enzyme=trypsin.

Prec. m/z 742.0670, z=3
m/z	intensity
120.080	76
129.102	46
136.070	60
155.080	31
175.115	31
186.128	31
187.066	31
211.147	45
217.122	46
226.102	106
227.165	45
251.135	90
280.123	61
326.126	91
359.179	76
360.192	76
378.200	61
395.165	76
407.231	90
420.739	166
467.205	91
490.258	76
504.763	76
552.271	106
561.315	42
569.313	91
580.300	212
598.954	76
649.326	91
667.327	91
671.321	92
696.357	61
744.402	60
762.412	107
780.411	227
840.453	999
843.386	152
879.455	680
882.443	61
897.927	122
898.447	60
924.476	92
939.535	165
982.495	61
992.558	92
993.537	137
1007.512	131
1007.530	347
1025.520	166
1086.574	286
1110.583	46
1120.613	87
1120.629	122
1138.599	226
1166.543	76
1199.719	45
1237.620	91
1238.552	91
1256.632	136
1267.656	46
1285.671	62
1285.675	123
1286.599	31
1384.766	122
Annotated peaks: 840.453 = y8, 420.739 = y8^2+, 939.535 = y9 +V, 1086.574 = y10 +F, 580.300 = b5, 667.327 = b6 +S, 780.411 = b7 +I, 924.476 = b9 +SG, 1025.520 = b10 +T, 1138.599 = b11 +L, 1285.675 = b12 +F, 1384.766 = b13 +V, 129.102 = y1-18, 649.326 = b6-18, 762.412 = b7-18, 1007.512 = b10-18, 1120.613 = b11-18, 1267.656 = b12-18, 982.495 = b19-17^2+, 120.080 = imm. F
Call: HLTDLSISGTLFVPQNSGLPK (prob. 0.90)
Molecular formula: C100H162N26O31
Precursor mass error: -4.8 ppm
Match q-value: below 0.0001
Order not fixed by the main ion series: H1-L5, S8-G9, P14-K21